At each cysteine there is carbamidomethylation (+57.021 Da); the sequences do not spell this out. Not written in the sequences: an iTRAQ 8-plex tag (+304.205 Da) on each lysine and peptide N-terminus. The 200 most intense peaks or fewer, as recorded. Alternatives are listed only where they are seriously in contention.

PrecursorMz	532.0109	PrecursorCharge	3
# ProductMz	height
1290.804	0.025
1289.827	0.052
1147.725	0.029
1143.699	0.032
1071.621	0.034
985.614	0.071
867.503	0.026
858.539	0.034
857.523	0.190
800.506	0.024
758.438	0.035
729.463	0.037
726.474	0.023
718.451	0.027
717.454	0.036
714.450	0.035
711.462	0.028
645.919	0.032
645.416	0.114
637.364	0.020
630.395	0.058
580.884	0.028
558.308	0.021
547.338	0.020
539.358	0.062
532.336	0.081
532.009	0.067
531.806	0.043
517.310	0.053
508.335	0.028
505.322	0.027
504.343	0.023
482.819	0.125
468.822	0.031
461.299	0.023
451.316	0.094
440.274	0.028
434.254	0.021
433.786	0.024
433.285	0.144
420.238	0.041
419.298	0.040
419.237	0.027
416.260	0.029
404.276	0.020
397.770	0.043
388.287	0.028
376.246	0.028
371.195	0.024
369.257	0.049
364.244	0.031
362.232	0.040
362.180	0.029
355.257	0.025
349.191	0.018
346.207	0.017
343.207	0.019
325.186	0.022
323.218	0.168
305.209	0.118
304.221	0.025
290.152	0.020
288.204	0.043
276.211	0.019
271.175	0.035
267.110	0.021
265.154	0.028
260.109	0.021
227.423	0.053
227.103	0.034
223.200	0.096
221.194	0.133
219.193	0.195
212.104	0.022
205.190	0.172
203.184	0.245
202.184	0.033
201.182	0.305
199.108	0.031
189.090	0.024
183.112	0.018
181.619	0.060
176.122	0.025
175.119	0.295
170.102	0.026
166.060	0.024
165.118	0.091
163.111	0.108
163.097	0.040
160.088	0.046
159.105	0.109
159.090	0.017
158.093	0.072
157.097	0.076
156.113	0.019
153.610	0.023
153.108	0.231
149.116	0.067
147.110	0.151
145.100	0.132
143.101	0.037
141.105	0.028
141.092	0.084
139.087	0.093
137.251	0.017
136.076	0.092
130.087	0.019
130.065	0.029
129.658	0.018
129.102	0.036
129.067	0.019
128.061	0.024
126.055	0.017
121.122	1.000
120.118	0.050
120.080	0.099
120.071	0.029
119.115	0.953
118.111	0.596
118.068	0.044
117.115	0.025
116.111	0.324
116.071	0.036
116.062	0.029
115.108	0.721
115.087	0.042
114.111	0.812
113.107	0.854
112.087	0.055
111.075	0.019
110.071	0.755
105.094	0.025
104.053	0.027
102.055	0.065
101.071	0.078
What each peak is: {"121.122": "reporter", "119.115": "reporter", "113.107": "reporter", "114.111": "reporter", "115.108": "reporter", "118.111": "reporter", "116.111": "reporter", "175.119": "y1", "857.523": "y8", "433.285": "b3²⁺", "482.819": "b4²⁺", "645.416": "b7-NH3²⁺", "101.071": "immonium Q", "158.093": "y1-NH3", "539.358": "b5²⁺", "630.395": "y5", "112.087": "immonium R-NH3", "517.310": "y4", "1289.827": "b7-NH3", "120.118": "reporter", "369.257": "b1²⁺", "288.204": "y2", "397.770": "b2²⁺", "729.463": "y6", "271.175": "y2-NH3", "645.919": "b7-NH3²⁺ 13C", "416.260": "y3", "580.884": "b6-H2O²⁺", "711.462": "y6-H2O", "176.122": "y1 13C", "117.115": "reporter", "433.786": "b3²⁺ 13C", "800.506": "y7"}
Likeliest peptide: KGAVITQIR
Estimated confidence: 99%
Modified residues: only the fixed ones | Molecular formula: C57[13C]14H128N20[15N]2O18 | Calculated mass: 1593.0187 Da | Error: -4.9 ppm | Matched intensity: 54% | Bonds covered: 8 of 8 | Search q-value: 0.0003 | Measured neutral mass: 1593.011 Da

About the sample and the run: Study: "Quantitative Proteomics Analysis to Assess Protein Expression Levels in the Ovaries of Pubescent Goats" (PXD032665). Source organism: Capra hircus. Conditions of this sample: strain: Anhui white goat; material: ovary; itraq mix: prepubertal and pubertal ovaries. Proteins were digested with trypsin. These spectra were measured on Q Exactive HF.